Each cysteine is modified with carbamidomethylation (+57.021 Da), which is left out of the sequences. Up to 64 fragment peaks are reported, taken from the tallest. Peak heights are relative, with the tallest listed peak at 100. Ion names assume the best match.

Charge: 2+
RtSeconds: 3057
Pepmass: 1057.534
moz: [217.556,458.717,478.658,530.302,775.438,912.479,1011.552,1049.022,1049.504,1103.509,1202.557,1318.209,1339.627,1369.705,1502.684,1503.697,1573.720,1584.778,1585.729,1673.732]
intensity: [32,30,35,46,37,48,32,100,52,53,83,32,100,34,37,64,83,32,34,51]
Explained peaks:
m/z 530.302: y5
m/z 1103.509: y10
m/z 1202.557: y11
m/z 1339.627: y12
m/z 1502.684: y13
m/z 1573.720: y14
m/z 775.438: b7
m/z 912.479: b8
m/z 1011.552: b9
m/z 1584.778: b14
m/z 1049.022: precursor-17^2+
m/z 1503.697: y13 13C
Plausible peptides:
1) KIAEVAYHVNQDTDNIGAR (strong, 90%)
Modified residues: none
Calculated mass: 2113.0552 Da
Bond coverage: 6 of 18
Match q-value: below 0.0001
Neutral mass: 2113.053 Da
Order not shown by the fragments: K1-V5, N10-D14, N15-R19

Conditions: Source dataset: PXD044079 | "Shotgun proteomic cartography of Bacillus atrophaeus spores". Species of origin: Bacillus atrophaeus ATCC 9372. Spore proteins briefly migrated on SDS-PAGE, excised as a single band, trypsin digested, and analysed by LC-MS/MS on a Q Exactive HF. Recorded for this sample: strain: ATCC 9372; material: spores; extract: SDS-PAGE single band, trypsin digest. Digested with trypsin. The data come from Q Exactive HF.